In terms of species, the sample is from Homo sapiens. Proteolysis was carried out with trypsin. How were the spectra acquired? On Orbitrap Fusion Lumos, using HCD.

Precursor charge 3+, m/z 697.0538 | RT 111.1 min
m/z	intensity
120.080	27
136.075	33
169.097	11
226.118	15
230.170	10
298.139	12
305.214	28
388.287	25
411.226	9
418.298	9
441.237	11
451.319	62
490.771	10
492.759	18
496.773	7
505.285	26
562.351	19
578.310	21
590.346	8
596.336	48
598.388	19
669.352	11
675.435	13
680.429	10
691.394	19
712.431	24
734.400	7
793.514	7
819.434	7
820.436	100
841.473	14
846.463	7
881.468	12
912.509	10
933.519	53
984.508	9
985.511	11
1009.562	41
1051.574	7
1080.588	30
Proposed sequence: [+304.2071]-SADLEIFPAENFK[+304.2071] (almost certain, 99%)
Modified residues: a TMTpro tag on the N-terminus and a TMTpro tag on K13
Calculated mass: 2088.1389 Da
Matched intensity: 62%
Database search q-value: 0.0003
Protein match: AP-4 complex subunit epsilon-1 (AP4E1, Q9UPM8)
Organism: Homo sapiens
Stretches of unproven order: S1-D3
Identified fragments:
ion	m/z
F immonium	120.08
PA internal	169.10
PAE internal	298.14
whole tag	305.21
y1+	451.32
y6-NH3++	496.77
y6++	505.29
b3+	578.31
y2+	598.39
b4+	691.39
y3+	712.43
b5+	820.44
y4+	841.47
y5+	912.51
b6+	933.52
y6+	1009.56
b7+	1080.59